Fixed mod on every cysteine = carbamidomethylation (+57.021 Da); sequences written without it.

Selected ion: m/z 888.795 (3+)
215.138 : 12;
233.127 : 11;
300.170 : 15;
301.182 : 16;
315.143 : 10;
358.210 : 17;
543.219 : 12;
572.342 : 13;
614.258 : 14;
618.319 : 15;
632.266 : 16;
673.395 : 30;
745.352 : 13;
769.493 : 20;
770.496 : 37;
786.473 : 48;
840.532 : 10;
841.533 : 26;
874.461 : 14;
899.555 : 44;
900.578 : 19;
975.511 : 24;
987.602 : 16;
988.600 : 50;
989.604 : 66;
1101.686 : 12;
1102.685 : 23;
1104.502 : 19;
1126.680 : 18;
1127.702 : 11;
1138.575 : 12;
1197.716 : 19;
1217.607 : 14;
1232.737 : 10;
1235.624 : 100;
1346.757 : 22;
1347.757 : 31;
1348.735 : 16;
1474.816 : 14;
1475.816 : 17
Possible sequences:
1) ASEQLLEEGFIVLPYTSDDVVLAR	strong
Molecular formula: C120H190N28O40; Intensity explained: 23%; Bond coverage: 7 of 23; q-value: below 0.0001; Species: Bacillus atrophaeus; Neutral mass: 2663.363 Da; Residues whose order the peaks leave open: A1-F10, S17-R24
Matched peaks:
618.319,y11++
874.461,y8
975.511,y9
1104.502,b10
1138.575,y10
1217.607,b11
1235.624,y11
1348.735,y12

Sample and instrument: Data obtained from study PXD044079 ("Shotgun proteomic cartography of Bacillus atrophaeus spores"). Sample organism: Bacillus atrophaeus ATCC 9372. Experimental condition: strain: ATCC 9372; material: spores; extract: SDS-PAGE single band, trypsin digest. The digesting enzyme was trypsin. MS used: Q Exactive HF.